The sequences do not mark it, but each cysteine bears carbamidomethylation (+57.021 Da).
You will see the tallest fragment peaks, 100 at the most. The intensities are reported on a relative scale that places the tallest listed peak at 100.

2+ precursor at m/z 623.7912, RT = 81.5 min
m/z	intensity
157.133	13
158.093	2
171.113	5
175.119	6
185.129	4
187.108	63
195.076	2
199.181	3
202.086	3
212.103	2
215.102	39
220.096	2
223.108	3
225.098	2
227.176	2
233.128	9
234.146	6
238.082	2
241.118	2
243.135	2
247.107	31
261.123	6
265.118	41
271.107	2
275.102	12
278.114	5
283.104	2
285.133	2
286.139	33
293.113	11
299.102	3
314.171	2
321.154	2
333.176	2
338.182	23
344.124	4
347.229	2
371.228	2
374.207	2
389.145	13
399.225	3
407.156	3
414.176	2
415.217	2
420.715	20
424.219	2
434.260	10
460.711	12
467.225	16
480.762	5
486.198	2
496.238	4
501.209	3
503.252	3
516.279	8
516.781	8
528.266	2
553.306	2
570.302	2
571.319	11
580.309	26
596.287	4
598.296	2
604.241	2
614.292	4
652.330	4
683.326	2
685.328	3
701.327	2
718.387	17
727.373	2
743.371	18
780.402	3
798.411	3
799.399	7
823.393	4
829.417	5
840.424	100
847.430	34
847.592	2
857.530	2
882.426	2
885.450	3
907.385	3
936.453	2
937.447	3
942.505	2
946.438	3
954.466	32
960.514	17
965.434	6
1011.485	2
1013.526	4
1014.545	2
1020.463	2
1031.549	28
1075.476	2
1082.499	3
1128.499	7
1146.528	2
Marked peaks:
158.093: y1-NH3+
175.119: y1+
265.118: a2+
275.102: b2-H2O+
293.113: b2+
321.154: y2-NH3+
338.182: y2+
374.207: internal PYL
389.145: b3-H2O+
407.156: b3+
420.715: y6++
467.225: y3+
486.198: b4-H2O+
503.252: internal PYLE
580.309: y4+
743.371: y5+
823.393: y6-NH3+
840.424: y6+
936.453: y7-H2O+
937.447: y7-NH3+
954.466: y7+
Ranked matches:
1. EYNPYLEYR: 99%
Modifications: none
Molecular formula: C58H79N13O18
Theoretical neutral mass: 1245.5666 Da
Error: +1.0 ppm
Share of listed intensity explained: 40%
Cleavages seen: 7 of 8
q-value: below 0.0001
Species: Aquifex aeolicus
Precursor neutral mass: 1245.568 Da
Looks chimeric with: DVAIEFHSLSK (2+), giving b2+ 215.102, y2+ 234.146, b3+ 286.139, y3+ 347.229, b4+ 399.225, y4+ 434.260, b5+ 528.266, y5+ 571.319, y6+ 718.387, y7+ 847.430, y8+ 960.514, y9+ 1031.549

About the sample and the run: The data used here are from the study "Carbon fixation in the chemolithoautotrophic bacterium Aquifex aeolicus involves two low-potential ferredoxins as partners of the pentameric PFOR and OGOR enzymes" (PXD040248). Sample: Aquifex aeolicus. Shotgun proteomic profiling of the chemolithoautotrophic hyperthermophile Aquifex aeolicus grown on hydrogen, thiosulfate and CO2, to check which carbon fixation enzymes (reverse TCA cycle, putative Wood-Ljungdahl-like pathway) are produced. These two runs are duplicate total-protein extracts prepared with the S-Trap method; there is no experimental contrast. Experimental condition: strain: VF5; material: cells; medium: SME mineral medium with thiosulfate under H2/CO2; time: late exponential phase; extract: total protein extract (5% SDS), S-Trap digestion. Protein cleavage by trypsin. MS instrument: Q Exactive | fragmentation: HCD.